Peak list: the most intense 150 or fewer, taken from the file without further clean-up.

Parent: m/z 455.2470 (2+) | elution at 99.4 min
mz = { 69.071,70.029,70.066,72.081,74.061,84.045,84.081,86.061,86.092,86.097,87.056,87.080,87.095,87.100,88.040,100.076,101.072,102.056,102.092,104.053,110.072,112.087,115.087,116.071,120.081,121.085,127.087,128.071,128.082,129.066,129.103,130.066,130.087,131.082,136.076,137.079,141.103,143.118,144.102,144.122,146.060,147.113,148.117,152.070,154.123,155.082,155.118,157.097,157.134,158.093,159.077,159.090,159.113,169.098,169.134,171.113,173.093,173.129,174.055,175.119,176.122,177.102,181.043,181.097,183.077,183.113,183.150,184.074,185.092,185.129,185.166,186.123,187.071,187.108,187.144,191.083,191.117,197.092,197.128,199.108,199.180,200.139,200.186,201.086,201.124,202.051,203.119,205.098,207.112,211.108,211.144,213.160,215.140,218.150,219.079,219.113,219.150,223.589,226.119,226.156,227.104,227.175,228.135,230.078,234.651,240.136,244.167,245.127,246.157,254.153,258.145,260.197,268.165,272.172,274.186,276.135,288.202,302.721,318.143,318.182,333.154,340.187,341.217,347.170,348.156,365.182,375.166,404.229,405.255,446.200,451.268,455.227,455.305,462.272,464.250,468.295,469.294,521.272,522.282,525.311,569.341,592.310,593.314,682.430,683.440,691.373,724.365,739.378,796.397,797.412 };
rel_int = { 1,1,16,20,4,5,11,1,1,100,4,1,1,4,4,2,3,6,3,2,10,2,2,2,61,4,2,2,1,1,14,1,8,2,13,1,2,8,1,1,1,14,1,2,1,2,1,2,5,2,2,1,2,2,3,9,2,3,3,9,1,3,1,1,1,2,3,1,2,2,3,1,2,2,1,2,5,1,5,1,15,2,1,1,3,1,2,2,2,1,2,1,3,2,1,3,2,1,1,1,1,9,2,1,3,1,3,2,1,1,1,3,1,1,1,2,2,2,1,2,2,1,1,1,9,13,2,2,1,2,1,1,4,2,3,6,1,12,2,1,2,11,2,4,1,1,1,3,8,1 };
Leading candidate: LGFAGVW[Dioxidation]K, probability 90%
Elemental formula: C44H64N10O11
Theoretical neutral mass: 908.4756 Da
Observed mass: 908.479 Da
What each peak is:
  72.081 imm V
  84.081 imm K-NH3
  86.097 imm L/I
  101.072 internal AG-CO
  120.081 imm F
  121.085 imm F M+1
  129.066 internal AG
  129.103 y1-H2O
  130.087 y1-NH3
  143.118 a2
  144.122 a2 M+1
  147.113 y1
  148.117 y1 M+1
  157.097 internal GV
  159.090 imm W
  171.113 b2
  177.102 internal GF-CO
  191.117 internal FA-CO
  205.098 internal GF
  219.113 internal FA
  228.135 internal AGV
  276.135 internal GFA
  318.143 internal VW[Dioxidation]
  318.182 b3
  333.154 internal GFAG
  347.170 y2-H2O
  348.156 y2-NH3
  365.182 y2
  375.166 internal GVW[Dioxidation]
  446.200 internal AGVW[Dioxidation]
  464.250 y3
  521.272 y4
  592.310 y5
  593.314 y5 M+1
  739.378 y6
  796.397 y7

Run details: The study's record names Caenorhabditis elegans and Homo sapiens. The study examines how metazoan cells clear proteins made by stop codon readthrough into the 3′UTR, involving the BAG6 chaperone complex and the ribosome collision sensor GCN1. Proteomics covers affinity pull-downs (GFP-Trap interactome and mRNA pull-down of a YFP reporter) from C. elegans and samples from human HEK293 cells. Digestion protease: trypsin. Recorded with HCD fragmentation (instrument: Q Exactive HF).